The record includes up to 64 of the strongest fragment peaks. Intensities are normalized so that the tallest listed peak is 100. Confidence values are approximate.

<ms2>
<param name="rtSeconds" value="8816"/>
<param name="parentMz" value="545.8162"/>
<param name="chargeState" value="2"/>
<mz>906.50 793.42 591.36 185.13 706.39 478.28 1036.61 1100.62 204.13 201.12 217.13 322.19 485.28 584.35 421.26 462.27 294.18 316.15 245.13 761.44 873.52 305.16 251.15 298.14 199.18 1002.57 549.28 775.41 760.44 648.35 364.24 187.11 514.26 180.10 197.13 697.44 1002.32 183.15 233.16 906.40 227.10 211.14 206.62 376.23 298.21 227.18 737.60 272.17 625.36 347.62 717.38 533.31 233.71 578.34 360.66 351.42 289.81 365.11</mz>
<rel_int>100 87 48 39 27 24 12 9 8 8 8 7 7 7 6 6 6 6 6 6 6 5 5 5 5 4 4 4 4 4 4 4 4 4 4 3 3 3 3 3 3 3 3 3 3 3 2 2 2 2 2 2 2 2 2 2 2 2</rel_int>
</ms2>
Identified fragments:
322.19: y2+
421.26: y3+
478.28: y4+
591.36: y5+
706.39: y6+
793.42: y7+
906.50: y8+
185.13: b2+
298.21: b3+
305.16: y2-NH3+
775.41: y7-H2O+
1002.57: y9-NH3+
199.18: internal IL-CO
201.12: internal LS
227.18: internal IL
298.14: internal LSD-H2O
316.15: internal LSD
Plausible peptides: {"AILSDLGVFR": 0.99}
Elemental formula: C50H83N13O14
Theoretical neutral mass: 1089.6182 Da
Error: -0.4 ppm
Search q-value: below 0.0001
Source protein: Uncharacterized protein (CT0959, Q8KDT5)
Location: 91-100
Taxon: Chlorobaculum tepidum
Order not shown by the fragments: A1-I2, F9-R10
Probable second peptide in the scan: LGILHPEIIVM[+15.9949]QVR [z=3] - y4+ 549.28, y5+ 648.35, b7+ 760.44, y6+ 761.44, b8+ 873.52, y9+ 1100.62

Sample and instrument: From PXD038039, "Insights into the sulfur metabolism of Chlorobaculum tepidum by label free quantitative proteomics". Sample source (organism): Chlorobaculum tepidum TLS. Conditions of this sample: material: whole cell lysate; time: 40 hours post incubation. Digestion: trypsin. Fragmentation = HCD.